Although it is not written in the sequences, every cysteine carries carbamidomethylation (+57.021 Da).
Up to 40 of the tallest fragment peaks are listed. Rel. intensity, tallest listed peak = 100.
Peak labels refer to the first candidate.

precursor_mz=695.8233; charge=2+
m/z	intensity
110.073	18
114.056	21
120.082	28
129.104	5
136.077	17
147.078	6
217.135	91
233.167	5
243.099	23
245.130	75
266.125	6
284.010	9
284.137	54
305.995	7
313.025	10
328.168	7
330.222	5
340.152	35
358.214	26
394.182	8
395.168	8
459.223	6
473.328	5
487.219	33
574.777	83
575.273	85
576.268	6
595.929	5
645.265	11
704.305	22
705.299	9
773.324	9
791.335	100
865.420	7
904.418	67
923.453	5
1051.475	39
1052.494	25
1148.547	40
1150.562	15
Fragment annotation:
147.078 y1
284.137 y2
704.305 y5
791.335 y6
904.418 y7
1148.547 y9
574.777 y9^2+
114.056 b1
243.099 b2
340.152 b3
487.219 b4
266.125 y2-18
395.168 y3-17
773.324 y6-18
459.223 a4
217.135 int(PF-28)
245.130 int(PF)
358.214 int(PFL)
110.073 immonium H
120.082 immonium F
136.077 immonium Y
575.273 y9^2+ iso1
Possible peptides:
#1 [Acetyl]-AEPFLSEYQHQ (confidence 0.99)
Mods: acetylation on the N-terminus | Chemical formula: C63H87N15O21 | Explained intensity: 82% | Bonds covered: 8 of 10 | Protein: Protein HEXIM1 (HEXIM1, O94992) | Location: 2-12

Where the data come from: In terms of species, the sample is from Homo sapiens. Fragmentation type: HCD.